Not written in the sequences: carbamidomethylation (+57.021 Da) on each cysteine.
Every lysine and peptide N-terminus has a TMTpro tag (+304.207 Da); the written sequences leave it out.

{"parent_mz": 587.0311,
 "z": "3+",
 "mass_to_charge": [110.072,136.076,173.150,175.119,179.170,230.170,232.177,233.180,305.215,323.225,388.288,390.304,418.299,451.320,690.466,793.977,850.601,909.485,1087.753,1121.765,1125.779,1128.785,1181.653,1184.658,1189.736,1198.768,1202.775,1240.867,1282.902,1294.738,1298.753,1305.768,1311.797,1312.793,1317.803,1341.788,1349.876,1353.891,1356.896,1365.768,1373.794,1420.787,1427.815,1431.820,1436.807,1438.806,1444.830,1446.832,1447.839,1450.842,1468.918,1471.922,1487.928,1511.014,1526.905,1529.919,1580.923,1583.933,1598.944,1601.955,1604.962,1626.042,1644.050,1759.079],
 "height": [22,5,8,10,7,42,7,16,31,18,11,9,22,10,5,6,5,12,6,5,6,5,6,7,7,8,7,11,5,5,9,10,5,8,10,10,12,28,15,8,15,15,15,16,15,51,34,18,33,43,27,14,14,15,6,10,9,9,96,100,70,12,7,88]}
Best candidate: IKKLDDD
Match confidence: 90%
Modified residues: only the fixed ones | Elemental formula: C60[13C]21H138N12[15N]6O23 | Calculated monoisotopic mass: 1758.0709 Da | Precursor error: +0.3 ppm | Cleavages seen: 5 of 6 | Protein: ATPase inhibitor, mitochondrial (ATP5IF1, A0A9F2WHK7) | Neutral mass: 1758.071 Da
Labelled peaks:
- 305.22: tag ion
- 390.30: a1
- 418.30: b1
- 850.60: b2
- 909.49: y5
- 1282.90: b3
- 1341.79: y6
- 1511.01: b5
- 1626.04: b6
- 1759.08: p

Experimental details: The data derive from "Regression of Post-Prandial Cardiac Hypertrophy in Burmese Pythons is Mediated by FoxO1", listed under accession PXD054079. Source organism: Python bivittatus. Sample details: material: heart ventricle tissue; mixed: pooled feeding timepoints (TMT multiplex). The protease used was trypsin. Which instrument? Q Exactive HF-X. These are deconvoluted peaks, so an ion of higher charge, the precursor included, can appear at its 1+ m/z.